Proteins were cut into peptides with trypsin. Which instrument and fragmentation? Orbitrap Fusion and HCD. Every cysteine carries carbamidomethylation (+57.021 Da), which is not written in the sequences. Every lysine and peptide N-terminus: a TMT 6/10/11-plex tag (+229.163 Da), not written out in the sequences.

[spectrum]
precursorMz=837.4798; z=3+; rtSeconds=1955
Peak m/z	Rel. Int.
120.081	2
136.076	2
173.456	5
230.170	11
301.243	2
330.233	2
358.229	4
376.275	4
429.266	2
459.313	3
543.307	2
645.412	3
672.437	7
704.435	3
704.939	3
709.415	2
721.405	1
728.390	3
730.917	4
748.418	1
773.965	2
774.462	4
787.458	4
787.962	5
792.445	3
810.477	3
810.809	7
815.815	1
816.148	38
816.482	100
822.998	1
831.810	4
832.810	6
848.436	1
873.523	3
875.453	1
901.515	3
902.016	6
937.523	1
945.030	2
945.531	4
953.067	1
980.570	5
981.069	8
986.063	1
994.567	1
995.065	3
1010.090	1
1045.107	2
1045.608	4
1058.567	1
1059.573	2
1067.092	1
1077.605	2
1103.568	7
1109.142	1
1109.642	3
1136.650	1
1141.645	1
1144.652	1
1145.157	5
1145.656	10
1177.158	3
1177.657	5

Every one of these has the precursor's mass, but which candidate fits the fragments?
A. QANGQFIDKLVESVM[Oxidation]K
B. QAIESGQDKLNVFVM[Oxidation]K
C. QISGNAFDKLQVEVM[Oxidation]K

Answer: A
For the b and y ions, the match counts are 15 for A, 5 for B and 4 for C.

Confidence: 99%
Peak labels:
120.081	Imm-F
230.170	whole tag
330.233	a1
358.229	b1
376.275	y1
429.266	b2
459.313	y2-CH4SO
543.307	b3
645.412	y4-CH4SO
672.437	y8-CH4SO^2
704.435	y8^2
704.939	y8^2+i
709.415	y4
728.390	b5
730.917	b9^2
787.458	b10^2
787.962	b10^2+i
816.148	parent-CH4SO^3
816.482	parent-CH4SO^3+i
831.810	parent-NH3^3
873.523	y6-CH4SO
875.453	b6
901.515	b12^2
902.016	b12^2+i
937.523	y6
945.030	b13^2
994.567	b14^2
995.065	b14^2+i
1059.573	b15-NH3^2
1103.568	b8